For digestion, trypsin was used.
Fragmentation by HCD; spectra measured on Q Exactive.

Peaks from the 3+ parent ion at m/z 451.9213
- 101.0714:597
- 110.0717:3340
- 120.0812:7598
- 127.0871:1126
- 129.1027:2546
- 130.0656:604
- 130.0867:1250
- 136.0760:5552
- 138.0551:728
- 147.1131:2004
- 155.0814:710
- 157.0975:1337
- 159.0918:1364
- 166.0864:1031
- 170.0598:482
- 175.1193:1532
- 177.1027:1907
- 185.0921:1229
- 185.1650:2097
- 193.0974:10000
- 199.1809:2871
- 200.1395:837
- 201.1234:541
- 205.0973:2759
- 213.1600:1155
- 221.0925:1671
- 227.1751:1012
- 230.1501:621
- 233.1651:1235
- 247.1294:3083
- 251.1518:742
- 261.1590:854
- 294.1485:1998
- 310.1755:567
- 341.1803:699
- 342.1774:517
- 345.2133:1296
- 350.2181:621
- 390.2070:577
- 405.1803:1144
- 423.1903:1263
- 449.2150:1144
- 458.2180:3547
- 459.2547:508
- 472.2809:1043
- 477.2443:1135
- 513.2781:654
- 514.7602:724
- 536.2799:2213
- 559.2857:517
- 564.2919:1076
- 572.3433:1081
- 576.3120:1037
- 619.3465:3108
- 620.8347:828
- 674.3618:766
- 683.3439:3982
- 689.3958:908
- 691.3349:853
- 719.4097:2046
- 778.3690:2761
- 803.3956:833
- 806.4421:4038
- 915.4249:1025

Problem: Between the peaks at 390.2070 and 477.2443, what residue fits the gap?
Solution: The observed gap, 87.0373, agrees with the residue mass of serine (S), 87.0320.

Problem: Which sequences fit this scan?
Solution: LLVLHSDVSSQR (almost certain, 99%)

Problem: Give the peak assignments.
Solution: imm. Q = 101.0714, imm. H = 110.0717, y1 = 175.1193, a2 = 199.1809, b2 = 227.1751, internal-VLH = 350.2181, y3 = 390.2070, y8-H2O 2+ = 449.2150, y8 2+ = 458.2180, y4 = 477.2443, y9 2+ = 514.7602, y5-NH3 = 559.2857, y10 2+ = 564.2919, y5 = 576.3120, y11 2+ = 620.8347, y6 = 691.3349, y7 = 778.3690, y8 = 915.4249